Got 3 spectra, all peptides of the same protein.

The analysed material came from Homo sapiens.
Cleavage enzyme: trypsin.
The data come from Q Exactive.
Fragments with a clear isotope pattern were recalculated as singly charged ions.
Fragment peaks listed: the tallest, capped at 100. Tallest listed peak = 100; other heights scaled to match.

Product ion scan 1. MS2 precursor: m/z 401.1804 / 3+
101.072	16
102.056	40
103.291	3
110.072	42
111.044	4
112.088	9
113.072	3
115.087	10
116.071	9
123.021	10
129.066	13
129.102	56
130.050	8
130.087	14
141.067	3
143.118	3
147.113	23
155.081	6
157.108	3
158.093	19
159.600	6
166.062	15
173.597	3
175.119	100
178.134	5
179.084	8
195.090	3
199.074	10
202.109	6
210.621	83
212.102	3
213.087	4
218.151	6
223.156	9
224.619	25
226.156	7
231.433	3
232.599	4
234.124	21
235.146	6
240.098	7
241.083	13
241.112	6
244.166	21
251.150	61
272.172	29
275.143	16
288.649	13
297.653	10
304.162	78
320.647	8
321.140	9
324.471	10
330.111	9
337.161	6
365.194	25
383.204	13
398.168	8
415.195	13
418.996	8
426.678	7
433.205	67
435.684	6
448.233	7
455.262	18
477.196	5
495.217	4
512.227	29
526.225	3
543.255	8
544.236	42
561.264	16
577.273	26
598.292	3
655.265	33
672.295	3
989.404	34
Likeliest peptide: LHGGM(ox)EQEER
Probability correct: 99%
What each peak is: 101.072 (Q immonium) | 102.056 (E immonium) | 110.072 (H immonium) | 112.088 (R-NH3 immonium) | 157.108 (y1-H2O) | 158.093 (y1-NH3) | 175.119 (y1) | 223.156 (a2) | 251.150 (b2) | 304.162 (y2) | 321.140 (b6++) | 365.194 (b4) | 415.195 (y3-H2O) | 433.205 (y3) | 448.233 (b5-CH4SO) | 512.227 (b5) | 543.255 (y4-H2O) | 544.236 (y4-NH3) | 561.264 (y4) | 577.273 (b6-CH4SO) | 672.295 (y5-H2O)

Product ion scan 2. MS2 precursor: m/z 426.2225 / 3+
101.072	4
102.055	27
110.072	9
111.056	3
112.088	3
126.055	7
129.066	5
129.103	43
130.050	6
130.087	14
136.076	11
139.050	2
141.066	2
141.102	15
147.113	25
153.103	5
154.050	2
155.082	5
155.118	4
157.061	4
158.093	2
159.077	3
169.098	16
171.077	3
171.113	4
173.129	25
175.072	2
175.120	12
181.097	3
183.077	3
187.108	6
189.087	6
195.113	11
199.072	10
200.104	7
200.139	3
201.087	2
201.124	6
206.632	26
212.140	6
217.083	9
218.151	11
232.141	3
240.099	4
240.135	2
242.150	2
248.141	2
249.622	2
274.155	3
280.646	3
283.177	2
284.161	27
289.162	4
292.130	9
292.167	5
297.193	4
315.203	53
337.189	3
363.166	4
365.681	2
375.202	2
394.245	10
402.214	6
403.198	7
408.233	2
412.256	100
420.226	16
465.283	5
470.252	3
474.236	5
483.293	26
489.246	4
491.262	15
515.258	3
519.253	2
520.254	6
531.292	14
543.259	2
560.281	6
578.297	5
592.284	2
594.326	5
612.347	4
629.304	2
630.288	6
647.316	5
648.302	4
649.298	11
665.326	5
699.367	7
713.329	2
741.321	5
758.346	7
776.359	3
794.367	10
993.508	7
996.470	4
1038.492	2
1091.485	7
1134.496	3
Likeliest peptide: KYQASSEAPPAK
Probability correct: 99%
What each peak is: 101.072 (Q immonium) | 102.055 (E immonium) | 129.103 (y1-H2O) | 130.087 (y1-NH3) | 136.076 (Y immonium) | 141.066 (int. AS-H2O) | 141.102 (int. AP-CO) | 147.113 (y1) | 157.061 (int. SS-H2O) | 159.077 (int. AS) | 169.098 (int. AP) | 175.072 (int. SS) | 183.077 (int. EA-H2O) | 189.087 (int. SE-CO) | 195.113 (int. PP) | 199.072 (int. SE-H2O) | 200.104 (int. QA) | 200.139 (y2-H2O) | 201.087 (int. EA) | 201.124 (y2-NH3) | 206.632 (y4++) | 217.083 (int. SE) | 218.151 (y2) | 242.150 (y5++) | 274.155 (b2-H2O) | 280.646 (b5-H2O++) | 292.130 (int. YQ) | 292.167 (b2) | 297.193 (y3-H2O) | 315.203 (y3) | 337.189 (int. APPA) | 363.166 (int. YQA) | 394.245 (y4-H2O) | 402.214 (b3-H2O) | 403.198 (b3-NH3) | 412.256 (y4) | 420.226 (b3) | 474.236 (b4-NH3) | 483.293 (y5) | 491.262 (b4) | 560.281 (b5-H2O) | 578.297 (b5) | 594.326 (y6-H2O) | 647.316 (b6-H2O) | 648.302 (b6-NH3) | 665.326 (b6) | 699.367 (y7) | 776.359 (b7-H2O) | 794.367 (b7)

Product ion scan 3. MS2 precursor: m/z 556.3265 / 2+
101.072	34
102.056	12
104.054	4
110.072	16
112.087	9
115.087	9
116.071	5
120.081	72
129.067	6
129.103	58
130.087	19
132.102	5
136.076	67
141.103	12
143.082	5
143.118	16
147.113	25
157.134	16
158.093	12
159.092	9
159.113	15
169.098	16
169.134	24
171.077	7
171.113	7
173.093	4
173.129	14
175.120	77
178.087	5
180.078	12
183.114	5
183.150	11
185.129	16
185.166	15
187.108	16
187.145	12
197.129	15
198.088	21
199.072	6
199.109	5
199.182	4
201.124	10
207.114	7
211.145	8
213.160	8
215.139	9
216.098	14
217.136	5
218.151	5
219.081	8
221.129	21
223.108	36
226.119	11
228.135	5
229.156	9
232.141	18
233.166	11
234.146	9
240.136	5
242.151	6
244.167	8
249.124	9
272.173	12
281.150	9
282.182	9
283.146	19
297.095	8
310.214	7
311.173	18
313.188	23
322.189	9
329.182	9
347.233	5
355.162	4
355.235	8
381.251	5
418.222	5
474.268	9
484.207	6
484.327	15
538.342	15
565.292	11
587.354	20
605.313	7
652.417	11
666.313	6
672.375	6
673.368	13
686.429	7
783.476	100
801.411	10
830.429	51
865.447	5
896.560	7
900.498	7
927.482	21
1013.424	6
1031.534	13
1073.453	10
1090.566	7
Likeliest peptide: QSIPVLLEGR
Probability correct: 99%
What each peak is: 101.072 (a1) | 102.056 (E immonium) | 112.087 (R-NH3 immonium) | 158.093 (y1-NH3) | 175.120 (y1) | 198.088 (b2-H2O) | 199.072 (b2-NH3) | 216.098 (b2) | 232.141 (y2) | 310.214 (int. IPV) | 311.173 (b3-H2O) | 329.182 (b3) | 474.268 (y4) | 587.354 (y5) | 686.429 (y6) | 783.476 (y7) | 896.560 (y8)

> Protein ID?
ATP-dependent DNA helicase DDX31 (DDX31, Q9H8H2).

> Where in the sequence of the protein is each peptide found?
KYQASSEAPPAK (138-149), QSIPVLLEGR (260-269), LHGGMEQEER (558-567).

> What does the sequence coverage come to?
4% of the protein: 32 of 851 residues.